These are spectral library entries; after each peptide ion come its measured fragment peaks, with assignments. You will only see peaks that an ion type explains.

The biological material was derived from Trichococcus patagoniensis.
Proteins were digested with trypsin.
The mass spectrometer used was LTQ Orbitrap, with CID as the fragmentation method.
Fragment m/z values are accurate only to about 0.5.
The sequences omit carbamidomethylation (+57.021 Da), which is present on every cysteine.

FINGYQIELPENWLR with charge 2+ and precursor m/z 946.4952
(356.97,3) "b3-H2O"
(432.03,3) "b4"
(595.18,10) "b5"
(717.05,16) "y5"
(723.11,16) "b6"
(797.06,6) "y6-NH3"
(814.27,78) "y6"
(836.05,8) "b7"
(927.38,24) "y7"
(965.14,13) "b8"
(1056.47,34) "y8"
(1060.39,42) "b9-H2O"
(1078.09,100) "b9"
(1169.42,53) "y9"
(1280.37,3) "y10-NH3"
(1297.47,33) "y10"
(1304.27,5) "b11"
(1587.47,10) "b13-NH3"
(1700.74,8) "b14-NH3"
Assignment confidence: 99%

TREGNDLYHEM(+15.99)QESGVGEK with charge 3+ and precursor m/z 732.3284
(543.71,37) "b9++"
(576.37,24) "y6"
(608.48,54) "b10++"
(623.58,48) "y11++"
(673.31,100) "b6"
(674.41,27) "b6 isotope"
(705.75,31) "y12++"
(761.91,50) "y13++"
(810.28,55) "b13++ or y14-H2O++"
(882.44,31) "b15++"
(949.22,95) "b8"
(960.45,28) "b17++ or y17-H2O++"
(1024.93,73) "b18++"
(1109.36,28) "y10"
Assignment confidence: 99%

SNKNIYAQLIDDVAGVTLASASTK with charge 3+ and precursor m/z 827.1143
(335.05,21) "y3"
(406.24,32) "y4"
(493.17,17) "y5"
(516.75,29) "b9++"
(563.99,17) "y6"
(677.20,35) "y7"
(773.20,47) "b14++ or b7-H2O"
(778.49,11) "y8"
(791.13,24) "b7"
(845.07,31) "y17++"
(901.89,65) "b17++"
(934.44,27) "y10"
(958.16,100) "b18++"
(993.75,28) "b19++"
(1005.38,54) "y11"
(1037.21,85) "b20++"
(1104.60,43) "y12"
(1158.24,13) "b23-H2O++"
Assignment confidence: 99%